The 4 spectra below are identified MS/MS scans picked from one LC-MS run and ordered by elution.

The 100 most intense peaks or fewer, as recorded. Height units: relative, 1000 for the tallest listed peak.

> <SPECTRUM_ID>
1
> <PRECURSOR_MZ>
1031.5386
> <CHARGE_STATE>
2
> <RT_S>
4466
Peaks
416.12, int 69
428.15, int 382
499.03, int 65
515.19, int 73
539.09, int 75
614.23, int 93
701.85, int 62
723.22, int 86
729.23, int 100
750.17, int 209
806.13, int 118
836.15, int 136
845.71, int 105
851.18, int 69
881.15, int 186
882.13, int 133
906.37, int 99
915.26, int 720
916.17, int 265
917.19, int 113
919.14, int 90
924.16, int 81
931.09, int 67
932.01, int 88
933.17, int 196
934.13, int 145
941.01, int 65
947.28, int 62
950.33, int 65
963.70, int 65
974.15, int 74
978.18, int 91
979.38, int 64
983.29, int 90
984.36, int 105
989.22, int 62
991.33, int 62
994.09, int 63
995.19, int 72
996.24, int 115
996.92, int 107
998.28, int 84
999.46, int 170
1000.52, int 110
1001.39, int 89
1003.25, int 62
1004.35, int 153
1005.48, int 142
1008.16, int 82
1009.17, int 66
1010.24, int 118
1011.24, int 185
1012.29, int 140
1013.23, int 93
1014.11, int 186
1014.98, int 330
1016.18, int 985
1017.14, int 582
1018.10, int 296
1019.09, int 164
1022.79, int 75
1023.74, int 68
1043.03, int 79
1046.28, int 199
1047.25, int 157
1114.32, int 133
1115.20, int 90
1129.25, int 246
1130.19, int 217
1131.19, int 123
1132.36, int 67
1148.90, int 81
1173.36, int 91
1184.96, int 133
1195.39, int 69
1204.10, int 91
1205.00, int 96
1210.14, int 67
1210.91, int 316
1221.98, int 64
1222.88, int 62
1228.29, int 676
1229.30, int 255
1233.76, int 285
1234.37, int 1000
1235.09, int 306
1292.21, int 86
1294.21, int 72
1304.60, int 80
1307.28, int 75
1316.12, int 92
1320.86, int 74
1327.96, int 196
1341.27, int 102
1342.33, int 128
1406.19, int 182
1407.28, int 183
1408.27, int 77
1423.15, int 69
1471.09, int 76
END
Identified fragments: y_6 806.13, y_7 919.14, y_8 1016.18, y_9 1129.25, y_10 1292.21, b_9 933.17, b_10 1046.28, y_8-H2O 998.28, b_6-H2O 539.09, b_9-H2O 915.26, a_5 416.12, b_9 13C 934.13, y_8 13C 1017.14, b_10 13C 1047.25, y_9 13C 1130.19
Plausible peptides:
1) TVVSGLVNYIPLEEMQNR | 85%
2) other | 15%

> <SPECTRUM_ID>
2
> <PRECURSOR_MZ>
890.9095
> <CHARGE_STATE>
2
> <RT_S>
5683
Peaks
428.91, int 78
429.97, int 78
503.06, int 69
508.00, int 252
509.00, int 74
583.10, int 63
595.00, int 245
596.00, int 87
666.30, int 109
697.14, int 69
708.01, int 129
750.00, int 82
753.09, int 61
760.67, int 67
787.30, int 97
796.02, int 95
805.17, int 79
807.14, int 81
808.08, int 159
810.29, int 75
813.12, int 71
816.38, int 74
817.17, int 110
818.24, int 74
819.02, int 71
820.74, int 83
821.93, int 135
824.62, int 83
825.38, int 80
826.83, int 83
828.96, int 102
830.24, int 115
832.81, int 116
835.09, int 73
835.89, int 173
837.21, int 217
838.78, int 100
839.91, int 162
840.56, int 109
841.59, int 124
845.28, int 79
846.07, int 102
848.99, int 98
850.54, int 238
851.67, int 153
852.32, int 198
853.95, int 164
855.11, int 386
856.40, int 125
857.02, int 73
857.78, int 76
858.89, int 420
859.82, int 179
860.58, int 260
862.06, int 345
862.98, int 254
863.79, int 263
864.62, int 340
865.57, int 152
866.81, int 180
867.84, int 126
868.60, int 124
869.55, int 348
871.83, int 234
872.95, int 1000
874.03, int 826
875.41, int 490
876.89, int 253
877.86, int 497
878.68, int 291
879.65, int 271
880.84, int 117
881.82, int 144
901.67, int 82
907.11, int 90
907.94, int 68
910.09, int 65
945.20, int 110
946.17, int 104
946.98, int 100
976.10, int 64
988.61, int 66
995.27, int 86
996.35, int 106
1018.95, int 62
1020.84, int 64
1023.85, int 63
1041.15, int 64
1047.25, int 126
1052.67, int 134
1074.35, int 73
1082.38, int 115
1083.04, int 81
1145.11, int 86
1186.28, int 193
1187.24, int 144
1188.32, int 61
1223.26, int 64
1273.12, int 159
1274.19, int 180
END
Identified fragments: y_4 508.00, y_5 595.00, y_6 708.01, y_8 907.11, b_4 503.06, b_8 945.20, b_10 1186.28, parent-H2O^2 881.82, y_4 13C 509.00, y_5 13C 596.00, b_10 13C 1187.24
Plausible peptides:
1) (+42.01)-M(+15.99)EAIEELAQLSDSMR | 90%

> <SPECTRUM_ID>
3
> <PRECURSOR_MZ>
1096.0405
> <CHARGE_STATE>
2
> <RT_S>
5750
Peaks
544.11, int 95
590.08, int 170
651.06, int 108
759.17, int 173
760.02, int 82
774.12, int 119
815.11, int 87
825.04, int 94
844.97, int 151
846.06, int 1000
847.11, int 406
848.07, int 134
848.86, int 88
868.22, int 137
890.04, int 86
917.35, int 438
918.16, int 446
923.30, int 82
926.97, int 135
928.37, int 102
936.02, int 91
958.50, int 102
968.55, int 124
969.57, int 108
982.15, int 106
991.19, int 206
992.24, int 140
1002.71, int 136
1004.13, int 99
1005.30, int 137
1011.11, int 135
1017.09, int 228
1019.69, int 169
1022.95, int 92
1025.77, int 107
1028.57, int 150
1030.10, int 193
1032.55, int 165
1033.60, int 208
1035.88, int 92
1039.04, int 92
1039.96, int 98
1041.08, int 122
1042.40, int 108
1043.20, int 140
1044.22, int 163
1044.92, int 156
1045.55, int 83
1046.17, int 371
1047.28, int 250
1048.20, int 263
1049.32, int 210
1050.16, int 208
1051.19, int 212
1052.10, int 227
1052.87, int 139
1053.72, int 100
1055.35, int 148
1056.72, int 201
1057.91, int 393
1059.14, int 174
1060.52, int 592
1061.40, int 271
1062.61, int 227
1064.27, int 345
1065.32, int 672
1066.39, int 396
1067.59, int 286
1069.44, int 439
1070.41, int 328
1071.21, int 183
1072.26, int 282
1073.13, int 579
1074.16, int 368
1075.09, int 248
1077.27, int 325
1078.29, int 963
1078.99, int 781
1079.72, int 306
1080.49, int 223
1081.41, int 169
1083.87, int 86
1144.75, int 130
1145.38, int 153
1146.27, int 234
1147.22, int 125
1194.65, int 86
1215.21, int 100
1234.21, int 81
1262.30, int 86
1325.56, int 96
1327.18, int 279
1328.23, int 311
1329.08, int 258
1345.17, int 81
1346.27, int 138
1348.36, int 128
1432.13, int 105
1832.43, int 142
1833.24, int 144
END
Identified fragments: y_5 544.11, y_7 759.17, y_8 846.06, y_10 1046.17, y_17^2 917.35, b_6 651.06, b_10 1145.38, y_7 13C 760.02, y_8 13C 847.11, y_10 13C 1047.28
Plausible peptides:
1) (-17.03)-QVFPPVFEFASISSQNADPK | 99%

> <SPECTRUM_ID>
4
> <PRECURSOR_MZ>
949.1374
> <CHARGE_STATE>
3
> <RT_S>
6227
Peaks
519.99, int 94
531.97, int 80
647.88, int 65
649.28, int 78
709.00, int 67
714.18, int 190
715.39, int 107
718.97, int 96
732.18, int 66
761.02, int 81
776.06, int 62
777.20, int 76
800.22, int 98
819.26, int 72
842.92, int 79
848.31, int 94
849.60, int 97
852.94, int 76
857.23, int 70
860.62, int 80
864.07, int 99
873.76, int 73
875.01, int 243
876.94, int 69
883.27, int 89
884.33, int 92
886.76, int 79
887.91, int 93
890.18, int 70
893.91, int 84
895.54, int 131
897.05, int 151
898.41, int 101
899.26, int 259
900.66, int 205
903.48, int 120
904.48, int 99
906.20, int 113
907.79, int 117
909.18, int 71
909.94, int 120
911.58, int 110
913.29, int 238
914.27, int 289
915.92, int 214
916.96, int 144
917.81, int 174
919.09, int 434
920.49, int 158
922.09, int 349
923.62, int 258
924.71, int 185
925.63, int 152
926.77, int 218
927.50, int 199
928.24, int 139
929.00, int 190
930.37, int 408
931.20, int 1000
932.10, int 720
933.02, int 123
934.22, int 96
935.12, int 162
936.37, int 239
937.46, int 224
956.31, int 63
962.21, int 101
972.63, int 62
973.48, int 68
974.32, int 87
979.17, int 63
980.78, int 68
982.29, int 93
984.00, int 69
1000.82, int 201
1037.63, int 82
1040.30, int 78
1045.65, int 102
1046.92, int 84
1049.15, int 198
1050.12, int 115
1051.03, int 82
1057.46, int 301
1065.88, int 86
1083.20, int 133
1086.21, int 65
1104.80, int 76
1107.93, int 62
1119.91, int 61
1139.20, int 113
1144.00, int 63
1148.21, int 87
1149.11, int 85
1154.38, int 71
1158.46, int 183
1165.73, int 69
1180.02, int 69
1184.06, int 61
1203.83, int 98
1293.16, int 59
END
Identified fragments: y_18^2 936.37, y_20^2 1057.46, b_15^2 776.06, b_16^2 849.60, b_25^2 1293.16
Plausible peptides:
1) ASEMLTVIEGTLYAAFVSSNLQDGSNK | 99%

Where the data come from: The protein sample was treated with trypsin for digestion. For these spectra the fragmentation method was CID. Expect fragment mass errors of up to 0.5 m/z.